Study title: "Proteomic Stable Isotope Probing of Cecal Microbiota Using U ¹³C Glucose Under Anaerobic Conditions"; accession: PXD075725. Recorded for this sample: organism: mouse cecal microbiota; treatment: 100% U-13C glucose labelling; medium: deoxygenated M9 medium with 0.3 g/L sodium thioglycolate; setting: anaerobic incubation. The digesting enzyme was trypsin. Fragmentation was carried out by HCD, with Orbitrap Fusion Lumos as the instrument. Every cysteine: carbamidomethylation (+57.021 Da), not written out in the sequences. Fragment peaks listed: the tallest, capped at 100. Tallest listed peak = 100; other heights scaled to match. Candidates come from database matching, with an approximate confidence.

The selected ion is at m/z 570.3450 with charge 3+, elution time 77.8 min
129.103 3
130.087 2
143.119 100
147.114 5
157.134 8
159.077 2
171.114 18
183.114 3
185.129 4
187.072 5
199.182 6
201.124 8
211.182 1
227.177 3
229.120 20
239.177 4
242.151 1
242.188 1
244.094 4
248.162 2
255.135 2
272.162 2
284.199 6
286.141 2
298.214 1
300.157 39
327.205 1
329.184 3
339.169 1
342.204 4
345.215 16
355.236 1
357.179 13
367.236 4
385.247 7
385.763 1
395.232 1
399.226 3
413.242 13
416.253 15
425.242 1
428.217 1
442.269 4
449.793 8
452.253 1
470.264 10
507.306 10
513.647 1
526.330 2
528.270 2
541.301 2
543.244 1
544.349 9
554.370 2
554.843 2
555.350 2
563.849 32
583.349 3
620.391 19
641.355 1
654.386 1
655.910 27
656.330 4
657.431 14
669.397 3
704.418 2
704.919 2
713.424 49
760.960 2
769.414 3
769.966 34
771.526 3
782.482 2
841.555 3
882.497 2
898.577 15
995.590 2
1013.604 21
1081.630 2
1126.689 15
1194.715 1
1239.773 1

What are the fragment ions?
129.103 [y1-H2O] | 130.087 [y1-NH3] | 143.119 [a2] | 147.114 [y1] | 157.134 [int AI-CO] | 159.077 [int DA-CO] | 171.114 [b2] | 185.129 [int AI] | 187.072 [int DA] | 199.182 [int II-CO] | 201.124 [int ID-CO] | 227.177 [int II] | 229.120 [int ID] | 242.151 [int GAI] | 242.188 [int LK] | 244.094 [int DGA] | 248.162 [y2] | 284.199 [b3] | 286.141 [int LDG] | 298.214 [int AIL] | 300.157 [int IDA] | 327.205 [y3-H2O] | 342.204 [int IID] | 345.215 [y3] | 355.236 [int GAIL] | 357.179 [int LDGA] | 385.763 [y7++] | 399.226 [b4] | 413.242 [int IIDA] | 416.253 [y4] | 442.269 [a5] | 449.793 [y9++] | 452.253 [b5-H2O] | 470.264 [b5] | 507.306 [y10++] | 513.647 [y15+++] | 544.349 [y5] | 554.843 [y11-H2O++] | 555.350 [a6] | 563.849 [y11++] | 583.349 [b6] | 620.391 [y12++] | 655.910 [y13++] | 657.431 [y6] | 704.418 [y14-H2O++] | 704.919 [y14-H2O++ 13C] | 713.424 [y14++] | 760.960 [y15-H2O++] | 769.966 [y15++] | 841.555 [y8] | 898.577 [y9] | 995.590 [y10-H2O] | 1013.604 [y10] | 1126.689 [y11] | 1239.773 [y12]

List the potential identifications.
GIIDAILDGAILKAPTK, probability 0.99